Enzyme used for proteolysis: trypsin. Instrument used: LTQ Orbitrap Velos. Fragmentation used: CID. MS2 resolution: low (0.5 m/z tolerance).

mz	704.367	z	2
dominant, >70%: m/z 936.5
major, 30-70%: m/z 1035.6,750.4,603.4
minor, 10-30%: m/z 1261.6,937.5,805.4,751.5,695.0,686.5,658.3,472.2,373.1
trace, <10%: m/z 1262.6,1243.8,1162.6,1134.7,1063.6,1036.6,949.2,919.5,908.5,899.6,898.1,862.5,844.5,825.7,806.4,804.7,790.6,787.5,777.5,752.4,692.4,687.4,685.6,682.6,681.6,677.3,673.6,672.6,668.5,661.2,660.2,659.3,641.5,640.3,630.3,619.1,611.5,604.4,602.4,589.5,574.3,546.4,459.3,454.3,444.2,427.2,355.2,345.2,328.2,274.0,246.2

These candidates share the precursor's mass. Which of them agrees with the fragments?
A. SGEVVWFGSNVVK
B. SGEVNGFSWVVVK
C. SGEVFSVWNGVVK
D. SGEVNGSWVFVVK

Best fit: A
Matched b and y ions stand at 20 for A, 12 for B, 10 for C and 11 for D.

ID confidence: 0.99
Peak identities: b3 = 274.0; y3-NH3 = 328.2; b4-H2O = 355.2; b4 = 373.1; a5 = 444.2; b5-H2O = 454.3; y4 = 459.3; b5 = 472.2; y5 = 546.4; y6 = 603.4; y6 isotope = 604.4; b6-H2O = 640.3; b6-H2O isotope = 641.5; b6 = 658.3; b6 isotope = 659.3; y7 = 750.4; y7 isotope = 751.5; b7 = 805.4; b7 isotope = 806.4; b8-H2O = 844.5; b8 = 862.5; y8-NH3 = 919.5; y8 = 936.5; y8 isotope = 937.5; y9 = 1035.6; y9 isotope = 1036.6; b10 = 1063.6; y10 = 1134.7; b11 = 1162.6; b12 = 1261.6; b12 isotope = 1262.6